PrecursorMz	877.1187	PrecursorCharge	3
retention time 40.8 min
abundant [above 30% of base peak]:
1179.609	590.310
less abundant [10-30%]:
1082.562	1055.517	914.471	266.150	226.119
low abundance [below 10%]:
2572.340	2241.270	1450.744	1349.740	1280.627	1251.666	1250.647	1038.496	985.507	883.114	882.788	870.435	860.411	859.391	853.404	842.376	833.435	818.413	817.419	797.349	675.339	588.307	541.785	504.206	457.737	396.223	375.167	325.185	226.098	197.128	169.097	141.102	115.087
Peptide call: PVPYNEGLGQPQVAPPAPAASPAASSR [0.90]
Modified residues: none
Formula: C116H181N33O37
Error: +1.8 ppm
Backbone bonds with an ion: 12 of 26
Precursor neutral mass: 2628.334 Da
Residues the ladder does not order: P1-V2, P3-L8, G9-Q10, P11-Q12, P22-R27
Fragment assignments: y(6) 588.307, y(7) 675.339, y(9) 817.419, y(10) 914.471, y(10)²⁺ 457.737, y(11) 985.507, y(12) 1082.562, y(12)²⁺ 541.785, y(13) 1179.609, y(13)²⁺ 590.310, y(14) 1250.647, b(2) 197.128, b(8) 870.435, b(10) 1055.517, b(12) 1280.627, b(14) 1450.744, b(8)-NH3 853.404, b(10)-NH3 1038.496, internal AP-CO 141.102, internal AP 169.097, internal QP 226.119, internal APP 266.150, internal PQV 325.185, internal PYN 375.167, internal LGQP 396.223, internal PYNE 504.206

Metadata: Sample: Homo sapiens. Precursors were fragmented using HCD.